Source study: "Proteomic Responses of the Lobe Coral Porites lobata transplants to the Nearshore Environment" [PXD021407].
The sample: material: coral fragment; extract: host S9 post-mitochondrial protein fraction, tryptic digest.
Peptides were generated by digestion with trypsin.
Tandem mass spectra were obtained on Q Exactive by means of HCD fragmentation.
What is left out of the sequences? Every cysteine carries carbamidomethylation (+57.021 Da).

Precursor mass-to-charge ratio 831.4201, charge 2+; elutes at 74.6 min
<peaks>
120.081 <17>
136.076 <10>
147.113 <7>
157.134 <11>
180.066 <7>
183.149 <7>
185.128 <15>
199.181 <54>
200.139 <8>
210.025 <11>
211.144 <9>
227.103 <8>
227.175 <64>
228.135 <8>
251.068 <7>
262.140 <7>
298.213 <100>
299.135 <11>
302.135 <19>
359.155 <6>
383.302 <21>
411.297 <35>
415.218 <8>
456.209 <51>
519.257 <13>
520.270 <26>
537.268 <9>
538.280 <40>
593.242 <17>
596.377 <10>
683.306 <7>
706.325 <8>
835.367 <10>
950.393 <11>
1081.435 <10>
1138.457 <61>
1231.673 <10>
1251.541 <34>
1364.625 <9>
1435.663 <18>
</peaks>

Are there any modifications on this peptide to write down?
Modifications to report: none.

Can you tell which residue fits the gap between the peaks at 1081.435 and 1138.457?
Subtraction gives 57.022, which matches the residue mass of glycine (G) (57.021).

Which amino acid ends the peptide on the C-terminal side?
That is lysine (K).

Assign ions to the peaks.
- 147.113: y1+
- 262.140: y2+
- 593.242: y5+
- 706.325: y6+
- 835.367: y7+
- 950.393: y8+
- 1081.435: y9+
- 1138.457: y10+
- 1251.541: y11+
- 1364.625: y12+
- 1435.663: y13+
- 227.175: b2+
- 298.213: b3+
- 411.297: b4+
- 359.155: y3-H2O+
- 199.181: a2+
- 383.302: a4+
- 157.134: int(IA-CO)
- 185.128: int(IA)

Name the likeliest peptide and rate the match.
IIAILGMDELSEDDK
Match probability: 99%
Other candidates: none found

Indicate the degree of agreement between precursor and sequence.
m/z (calc) = 831.4188; error = +1.6 ppm.

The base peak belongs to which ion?
m/z 298.213 is b3+: the first 3 residues (IIA), charge 1+.